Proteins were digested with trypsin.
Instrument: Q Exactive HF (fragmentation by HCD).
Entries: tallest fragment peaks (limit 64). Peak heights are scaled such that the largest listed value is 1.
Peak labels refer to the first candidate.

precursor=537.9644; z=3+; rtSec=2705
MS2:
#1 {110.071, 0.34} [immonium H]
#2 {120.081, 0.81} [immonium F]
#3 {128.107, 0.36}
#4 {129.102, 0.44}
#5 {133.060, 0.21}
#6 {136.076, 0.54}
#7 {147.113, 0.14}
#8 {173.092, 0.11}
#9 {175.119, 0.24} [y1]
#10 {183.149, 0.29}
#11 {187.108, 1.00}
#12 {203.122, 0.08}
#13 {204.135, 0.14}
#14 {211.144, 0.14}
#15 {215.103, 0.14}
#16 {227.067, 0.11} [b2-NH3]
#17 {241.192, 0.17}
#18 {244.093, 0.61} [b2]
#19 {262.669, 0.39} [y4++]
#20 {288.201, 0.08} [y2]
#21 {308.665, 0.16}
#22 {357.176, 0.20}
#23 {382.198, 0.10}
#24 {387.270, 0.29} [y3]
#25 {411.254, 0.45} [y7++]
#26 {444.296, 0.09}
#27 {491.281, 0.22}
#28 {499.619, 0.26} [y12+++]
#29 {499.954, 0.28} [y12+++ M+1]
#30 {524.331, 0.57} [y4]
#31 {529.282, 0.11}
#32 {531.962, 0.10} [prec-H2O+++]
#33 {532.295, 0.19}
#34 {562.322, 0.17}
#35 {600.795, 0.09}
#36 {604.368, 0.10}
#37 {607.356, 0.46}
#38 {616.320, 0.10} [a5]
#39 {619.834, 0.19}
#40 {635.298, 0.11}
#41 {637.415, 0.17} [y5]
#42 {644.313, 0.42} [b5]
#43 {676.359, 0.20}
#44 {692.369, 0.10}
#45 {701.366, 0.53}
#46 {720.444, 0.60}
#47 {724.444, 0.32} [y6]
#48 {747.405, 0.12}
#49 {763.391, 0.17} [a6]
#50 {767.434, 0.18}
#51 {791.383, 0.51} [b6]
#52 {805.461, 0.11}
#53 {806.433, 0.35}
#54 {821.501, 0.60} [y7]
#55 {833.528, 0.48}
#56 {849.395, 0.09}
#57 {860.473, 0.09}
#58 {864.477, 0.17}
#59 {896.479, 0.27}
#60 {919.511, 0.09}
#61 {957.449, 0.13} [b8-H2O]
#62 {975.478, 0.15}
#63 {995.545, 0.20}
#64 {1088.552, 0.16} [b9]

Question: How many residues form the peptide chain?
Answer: Peptide length = 13 residues.

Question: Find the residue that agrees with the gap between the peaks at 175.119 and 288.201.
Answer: With a residue mass of 113.084, leucine or isoleucine (L/I) matches the gap of 113.082.

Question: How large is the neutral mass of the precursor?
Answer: Subtract 1.00728 from the m/z and multiply the result by 3: 1610.871 Da.

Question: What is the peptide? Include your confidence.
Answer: DQRPFFPSLHVIR 0.99